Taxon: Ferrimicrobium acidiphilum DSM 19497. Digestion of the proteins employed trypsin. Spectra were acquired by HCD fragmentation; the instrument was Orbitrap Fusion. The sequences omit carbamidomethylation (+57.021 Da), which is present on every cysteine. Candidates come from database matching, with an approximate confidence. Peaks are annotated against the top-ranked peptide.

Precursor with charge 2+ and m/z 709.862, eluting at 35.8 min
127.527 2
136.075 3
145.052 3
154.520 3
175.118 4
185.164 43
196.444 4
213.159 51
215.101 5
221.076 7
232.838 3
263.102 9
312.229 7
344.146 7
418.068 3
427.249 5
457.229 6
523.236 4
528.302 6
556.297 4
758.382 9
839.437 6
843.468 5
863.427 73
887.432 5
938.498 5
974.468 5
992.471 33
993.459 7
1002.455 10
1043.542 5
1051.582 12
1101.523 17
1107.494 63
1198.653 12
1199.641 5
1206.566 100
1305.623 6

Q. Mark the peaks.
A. 185.16 is a2; 213.16 is b2; 215.10 is internal VD; 221.08 is y2; 263.10 is internal FD; 312.23 is b3; 344.15 is internal VDE; 427.25 is b4; 528.30 is a5; 556.30 is b5; 758.38 is internal PERLFD; 863.43 is y7; 938.50 is b8; 974.47 is y8-H2O; 992.47 is y8; 1051.58 is b9; 1107.49 is y9; 1198.65 is b10; 1206.57 is y10; 1305.62 is y11

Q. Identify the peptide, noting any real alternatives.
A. LVVDEPERLFDS [99%]

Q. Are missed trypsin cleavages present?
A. Missed sites: 1, after R8.

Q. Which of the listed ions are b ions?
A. b2, b3, b4, b5, b8, b9 and b10.

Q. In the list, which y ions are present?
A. y2, y7, y8, y9, y10 and y11.

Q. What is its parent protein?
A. NAD-specific glutamate dehydrogenase (gdhB, A0A0D8FYP6), residues 1387 to 1398.